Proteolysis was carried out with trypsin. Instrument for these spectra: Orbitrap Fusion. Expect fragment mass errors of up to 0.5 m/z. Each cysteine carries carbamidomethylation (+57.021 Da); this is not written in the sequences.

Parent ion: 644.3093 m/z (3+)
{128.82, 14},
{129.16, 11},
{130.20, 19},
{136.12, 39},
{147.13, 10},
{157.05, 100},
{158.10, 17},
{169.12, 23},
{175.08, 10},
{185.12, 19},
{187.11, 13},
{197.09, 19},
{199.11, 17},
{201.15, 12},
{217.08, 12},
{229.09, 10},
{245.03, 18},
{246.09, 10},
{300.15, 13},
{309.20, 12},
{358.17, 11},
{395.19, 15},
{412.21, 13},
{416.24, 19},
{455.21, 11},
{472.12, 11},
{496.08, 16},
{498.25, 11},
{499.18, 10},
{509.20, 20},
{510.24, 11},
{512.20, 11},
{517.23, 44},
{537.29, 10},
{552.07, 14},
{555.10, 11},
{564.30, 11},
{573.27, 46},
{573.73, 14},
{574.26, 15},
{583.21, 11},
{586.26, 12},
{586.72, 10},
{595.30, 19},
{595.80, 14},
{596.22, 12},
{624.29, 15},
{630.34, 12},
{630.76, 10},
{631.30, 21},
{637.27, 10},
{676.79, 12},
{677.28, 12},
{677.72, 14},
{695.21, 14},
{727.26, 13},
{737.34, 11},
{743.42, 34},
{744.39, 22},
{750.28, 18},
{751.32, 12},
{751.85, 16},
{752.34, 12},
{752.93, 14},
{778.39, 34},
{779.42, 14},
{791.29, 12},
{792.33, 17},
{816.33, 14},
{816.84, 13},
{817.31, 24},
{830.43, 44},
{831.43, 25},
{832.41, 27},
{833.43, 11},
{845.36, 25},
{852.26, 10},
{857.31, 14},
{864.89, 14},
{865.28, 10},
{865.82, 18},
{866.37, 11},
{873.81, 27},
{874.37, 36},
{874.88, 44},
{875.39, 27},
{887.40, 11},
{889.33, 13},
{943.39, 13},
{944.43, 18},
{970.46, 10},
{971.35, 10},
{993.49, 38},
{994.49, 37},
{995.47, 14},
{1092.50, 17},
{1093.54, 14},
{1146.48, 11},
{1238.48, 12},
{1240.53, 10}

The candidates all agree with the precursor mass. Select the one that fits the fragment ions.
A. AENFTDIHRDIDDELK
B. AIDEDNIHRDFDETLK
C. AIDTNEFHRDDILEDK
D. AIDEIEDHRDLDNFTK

AIDEIEDHRDLDNFTK, option D. Totals of matched b and y ions: 5 for A, 11 for B, 7 for C and 14 for D.

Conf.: confident
Assigned peaks: 147.13 (y1), 157.05 (a2), 185.12 (b2), 300.15 (b3), 395.19 (y3), 509.20 (y4), 573.27 (y9^2), 624.29 (y5), 630.76 (y10^2), 737.34 (y6), 751.85 (y12^2), 816.33 (y13^2), 852.26 (y7), 874.37 (y14^2)